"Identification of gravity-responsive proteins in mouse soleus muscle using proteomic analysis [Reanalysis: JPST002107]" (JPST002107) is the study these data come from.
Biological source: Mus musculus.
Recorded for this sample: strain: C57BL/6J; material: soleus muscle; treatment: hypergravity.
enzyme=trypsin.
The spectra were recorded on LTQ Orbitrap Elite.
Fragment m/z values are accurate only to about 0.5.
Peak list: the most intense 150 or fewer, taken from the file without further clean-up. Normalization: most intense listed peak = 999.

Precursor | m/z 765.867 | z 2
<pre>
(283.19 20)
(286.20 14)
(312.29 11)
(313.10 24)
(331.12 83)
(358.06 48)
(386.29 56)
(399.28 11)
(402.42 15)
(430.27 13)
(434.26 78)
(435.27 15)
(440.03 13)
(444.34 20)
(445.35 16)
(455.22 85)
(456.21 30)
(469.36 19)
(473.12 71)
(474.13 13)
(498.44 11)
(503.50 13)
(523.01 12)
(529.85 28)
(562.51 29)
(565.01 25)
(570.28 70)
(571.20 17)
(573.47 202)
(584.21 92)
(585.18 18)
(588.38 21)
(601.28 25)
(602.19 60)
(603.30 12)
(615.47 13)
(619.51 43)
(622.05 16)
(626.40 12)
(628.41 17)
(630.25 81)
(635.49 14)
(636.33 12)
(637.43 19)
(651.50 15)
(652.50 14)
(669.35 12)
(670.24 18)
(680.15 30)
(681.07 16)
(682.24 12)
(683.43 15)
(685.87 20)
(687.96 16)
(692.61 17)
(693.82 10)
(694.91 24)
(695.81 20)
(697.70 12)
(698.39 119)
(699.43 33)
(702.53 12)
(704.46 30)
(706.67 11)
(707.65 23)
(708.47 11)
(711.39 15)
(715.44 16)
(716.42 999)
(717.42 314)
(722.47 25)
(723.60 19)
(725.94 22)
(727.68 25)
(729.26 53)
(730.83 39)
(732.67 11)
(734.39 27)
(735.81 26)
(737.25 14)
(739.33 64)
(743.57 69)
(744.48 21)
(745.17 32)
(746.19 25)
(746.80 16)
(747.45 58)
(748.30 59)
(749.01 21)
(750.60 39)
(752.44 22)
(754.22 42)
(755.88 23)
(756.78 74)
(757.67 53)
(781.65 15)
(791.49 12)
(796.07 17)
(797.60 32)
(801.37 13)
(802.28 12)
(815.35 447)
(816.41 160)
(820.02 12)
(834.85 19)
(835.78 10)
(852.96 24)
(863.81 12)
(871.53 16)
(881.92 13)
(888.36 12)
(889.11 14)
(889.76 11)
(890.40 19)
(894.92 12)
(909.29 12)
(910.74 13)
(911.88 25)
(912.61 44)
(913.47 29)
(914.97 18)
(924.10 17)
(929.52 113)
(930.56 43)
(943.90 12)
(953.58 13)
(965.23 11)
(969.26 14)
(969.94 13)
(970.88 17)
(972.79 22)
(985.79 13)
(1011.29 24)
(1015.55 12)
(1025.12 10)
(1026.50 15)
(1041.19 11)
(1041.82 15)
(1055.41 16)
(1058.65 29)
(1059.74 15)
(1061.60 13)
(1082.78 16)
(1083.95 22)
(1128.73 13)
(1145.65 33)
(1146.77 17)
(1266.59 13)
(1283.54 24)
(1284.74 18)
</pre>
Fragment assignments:
  716.42 y6
  815.35 b7 or y7
  717.42 y6 iso1
  573.47 y10++
  698.39 y6-H2O
  929.52 y8
  584.21 b5-H2O
  455.22 b4-H2O
  630.25 y11++
  434.26 y3
  473.12 b4
  602.19 b5
  386.29 b3
  358.06 a3
  619.51 y5
  930.56 y8 iso1
  1145.65 y10
  456.21 b4-H2O iso1
  1058.65 y9
  529.85 y9++
  601.28 y5-H2O
  1283.54 b11
  585.18 b5-H2O iso1
  1146.77 y10 iso1
  1059.74 y9 iso1
  435.27 y3 iso1
  474.13 b4 iso1
  603.30 b5 iso1
Best match: C(+39.99)EISENVPGKWTK
Posterior probability: 75%
Observed mass: 1529.719 Da